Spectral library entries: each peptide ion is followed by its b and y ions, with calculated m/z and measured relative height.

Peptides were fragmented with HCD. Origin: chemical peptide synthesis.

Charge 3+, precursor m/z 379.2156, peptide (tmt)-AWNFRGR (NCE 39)
[175.119, 38%] = y1
[194.624, 3%] = y3²⁺
[232.140, 89%] = y2
[268.159, 10%] = y4²⁺
[301.207, 100%] = b1
[325.180, 10%] = y5²⁺
[388.242, 2%] = y3
[418.220, 43%] = y6²⁺
[452.753, 5%] = b5²⁺
[487.287, 44%] = b2
[535.310, 4%] = y4
[601.330, 28%] = b3
[649.353, 7%] = y5
[748.398, 9%] = b4
[835.432, 3%] = y6

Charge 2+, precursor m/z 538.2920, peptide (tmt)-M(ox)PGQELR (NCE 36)
[175.119, 45%] = y1
[288.203, 100%] = y2
[350.193, 4%] = y6²⁺
[377.206, 26%] = b1
[417.246, 2%] = y3
[531.280, 10%] = b3
[545.304, 2%] = y4
[602.326, 3%] = y5
[659.338, 6%] = b4
[699.378, 74%] = y6
[788.381, 17%] = b5
[901.465, 2%] = b6

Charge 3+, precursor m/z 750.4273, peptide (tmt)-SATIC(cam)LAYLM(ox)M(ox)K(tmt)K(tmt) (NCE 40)
[317.202, 39%] = b1
[367.270, 16%] = y2²⁺
[376.276, 63%] = y1
[388.239, 42%] = b2
[489.287, 94%] = b3
[602.371, 89%] = b4
[733.534, 14%] = y2
[762.402, 100%] = b5
[875.486, 61%] = b6
[946.523, 96%] = b7
[1109.586, 38%] = b8
[1222.670, 12%] = b9

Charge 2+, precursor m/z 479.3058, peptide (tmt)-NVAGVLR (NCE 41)
[175.119, 100%] = y1
[288.203, 18%] = y2
[344.213, 28%] = b1
[387.271, 1%] = y3
[443.282, 26%] = b2
[444.293, 10%] = y4
[514.319, 20%] = b3
[515.330, 15%] = y5
[571.340, 84%] = b4
[614.398, 10%] = y6
[670.409, 34%] = b5

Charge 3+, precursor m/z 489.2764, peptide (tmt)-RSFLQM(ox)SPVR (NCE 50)
[175.119, 100%] = y1
[186.124, 6%] = y3²⁺
[193.639, 27%] = b1²⁺
[237.155, 23%] = b2²⁺
[274.187, 10%] = y2
[310.690, 18%] = b3²⁺
[367.232, 20%] = b4²⁺
[371.240, 45%] = y3
[386.271, 7%] = b1
[431.261, 40%] = b5²⁺
[458.272, 23%] = y4
[620.372, 12%] = b3
[733.456, 10%] = b4
[861.514, 7%] = b5

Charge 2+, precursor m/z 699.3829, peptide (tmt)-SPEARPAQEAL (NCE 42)
[132.102, 17%] = y1
[203.139, 14%] = y2
[317.202, 100%] = b1
[332.182, 2%] = y3
[385.722, 15%] = b5²⁺
[414.255, 2%] = b2
[434.248, 2%] = b6²⁺
[460.240, 2%] = y4
[469.766, 4%] = b7²⁺
[533.796, 6%] = b8²⁺
[543.298, 48%] = b3
[598.317, 16%] = b9²⁺
[614.335, 18%] = b4
[628.330, 15%] = y6
[633.836, 4%] = b10²⁺
[770.436, 2%] = b5
[784.431, 3%] = y7
[855.468, 31%] = y8
[984.511, 2%] = y9
[1066.584, 1%] = b8
[1081.564, 30%] = y10
[1195.627, 1%] = b9

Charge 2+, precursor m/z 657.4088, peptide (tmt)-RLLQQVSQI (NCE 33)
[132.102, 7%] = y1
[260.160, 18%] = y2
[347.193, 21%] = y3
[370.753, 13%] = b4²⁺
[386.271, 11%] = b1
[434.782, 69%] = b5²⁺
[446.261, 2%] = y4
[484.316, 67%] = b6²⁺
[499.355, 4%] = b2
[527.832, 66%] = b7²⁺
[574.320, 4%] = y5
[591.861, 100%] = b8²⁺
[612.439, 9%] = b3
[702.378, 1%] = y6
[740.498, 8%] = b4
[868.557, 10%] = b5
[967.625, 13%] = b6
[1054.657, 11%] = b7
[1182.716, 3%] = b8

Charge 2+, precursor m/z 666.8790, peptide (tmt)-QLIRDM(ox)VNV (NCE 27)
[232.129, 29%] = y2
[358.229, 51%] = b1
[370.753, 11%] = b4²⁺
[428.266, 100%] = b5²⁺
[471.313, 23%] = b2
[478.233, 10%] = y4
[501.784, 17%] = b6²⁺
[551.318, 26%] = b7²⁺
[584.397, 23%] = b3
[608.339, 87%] = b8²⁺
[749.361, 9%] = y6
[855.525, 12%] = b5
[862.445, 10%] = y7
[975.529, 19%] = y8

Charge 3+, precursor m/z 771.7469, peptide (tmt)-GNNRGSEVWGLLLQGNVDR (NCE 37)
[175.119, 100%] = y1
[287.192, 4%] = b1
[290.146, 9%] = y2
[336.193, 4%] = b4²⁺
[401.235, 4%] = b2
[408.220, 9%] = b6²⁺
[472.741, 57%] = b7²⁺
[503.257, 4%] = y4
[522.275, 26%] = b8²⁺
[560.279, 39%] = y5
[615.315, 22%] = b9²⁺
[643.826, 87%] = b10²⁺
[688.337, 39%] = y6
[700.368, 83%] = b11²⁺
[756.910, 74%] = b12²⁺
[801.421, 57%] = y7
[813.452, 35%] = b13²⁺
[877.481, 13%] = b14²⁺
[905.992, 4%] = b15²⁺
[914.505, 35%] = y8
[944.475, 9%] = b7
[963.013, 13%] = b16²⁺
[1043.543, 9%] = b8
[1070.061, 26%] = b18²⁺
[1084.611, 30%] = y10
[1270.690, 17%] = y11
[1369.759, 9%] = y12

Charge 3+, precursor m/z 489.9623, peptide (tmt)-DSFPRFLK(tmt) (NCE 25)
[345.197, 56%] = b1
[376.276, 33%] = y1
[416.729, 36%] = b5²⁺
[432.229, 14%] = b2
[445.295, 10%] = y5²⁺
[489.360, 26%] = y2
[546.806, 13%] = b7²⁺
[562.345, 100%] = y7²⁺
[579.298, 40%] = b3
[636.428, 41%] = y3

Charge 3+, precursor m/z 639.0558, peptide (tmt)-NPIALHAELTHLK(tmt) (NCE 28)
[313.713, 28%] = y3²⁺
[344.213, 28%] = b1
[364.237, 10%] = y4²⁺
[376.276, 100%] = y1
[420.779, 5%] = y5²⁺
[438.269, 62%] = b6²⁺
[441.266, 3%] = b2
[473.787, 59%] = b7²⁺
[489.360, 69%] = y2
[520.819, 15%] = y7²⁺
[538.309, 92%] = b8²⁺
[554.350, 13%] = b3
[589.348, 18%] = y8²⁺
[594.851, 28%] = b9²⁺
[625.387, 62%] = b4
[626.419, 62%] = y3
[645.374, 15%] = b10²⁺
[645.890, 8%] = y9²⁺
[713.904, 8%] = b11²⁺
[727.466, 54%] = y4
[738.471, 92%] = b5
[770.446, 8%] = b12²⁺
[786.477, 23%] = y12²⁺
[840.550, 23%] = y5
[875.530, 10%] = b6
[946.567, 5%] = b7
[969.593, 26%] = y6
[1040.630, 23%] = y7
[1075.610, 8%] = b8
[1177.689, 5%] = y8
[1188.694, 5%] = b9

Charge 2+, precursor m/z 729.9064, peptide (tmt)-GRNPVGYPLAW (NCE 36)
[205.097, 26%] = y1
[276.134, 23%] = y2
[287.192, 1%] = b1
[377.232, 6%] = b5²⁺
[389.218, 3%] = y3
[405.743, 17%] = b6²⁺
[443.293, 6%] = b2
[486.271, 15%] = y4
[487.274, 60%] = b7²⁺
[535.801, 100%] = b8²⁺
[557.336, 12%] = b3
[592.343, 87%] = b9²⁺
[627.861, 41%] = b10²⁺
[649.334, 3%] = y5
[654.388, 1%] = b4
[753.457, 7%] = b5
[810.478, 22%] = b6
[973.542, 41%] = b7
[1070.594, 3%] = b8
[1183.678, 11%] = b9
[1254.716, 7%] = b10